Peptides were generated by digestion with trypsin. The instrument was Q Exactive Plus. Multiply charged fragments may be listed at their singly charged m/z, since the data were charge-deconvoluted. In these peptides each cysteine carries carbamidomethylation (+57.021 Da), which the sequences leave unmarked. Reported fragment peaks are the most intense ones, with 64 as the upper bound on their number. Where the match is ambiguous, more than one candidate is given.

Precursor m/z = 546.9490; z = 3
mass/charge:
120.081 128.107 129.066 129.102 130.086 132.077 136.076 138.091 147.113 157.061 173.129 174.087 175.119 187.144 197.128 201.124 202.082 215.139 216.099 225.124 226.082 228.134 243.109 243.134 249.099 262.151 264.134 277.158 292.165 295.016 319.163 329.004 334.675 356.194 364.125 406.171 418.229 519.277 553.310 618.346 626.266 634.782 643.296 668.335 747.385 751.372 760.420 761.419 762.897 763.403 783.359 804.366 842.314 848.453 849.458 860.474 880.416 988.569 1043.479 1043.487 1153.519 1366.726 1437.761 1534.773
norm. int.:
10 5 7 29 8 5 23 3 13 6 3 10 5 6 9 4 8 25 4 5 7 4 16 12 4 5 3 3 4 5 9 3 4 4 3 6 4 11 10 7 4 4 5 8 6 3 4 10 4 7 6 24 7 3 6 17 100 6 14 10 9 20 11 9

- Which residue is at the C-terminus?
  Lysine (K).

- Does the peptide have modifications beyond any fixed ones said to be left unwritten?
  No.

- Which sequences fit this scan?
  NSASQYKLEVTVGDK - high

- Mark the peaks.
    129.10 y1-H2O
  136.08 imm(Y)
  1366.73 y12
  860.47 y8
  147.11 y1
  519.28 y5
  1437.76 y13
  174.09 a2
  319.16 y3
  130.09 y1-NH3
  202.08 b2
  618.35 y6
  747.39 y7
  988.57 y9
  418.23 y4
  762.90 y14 2+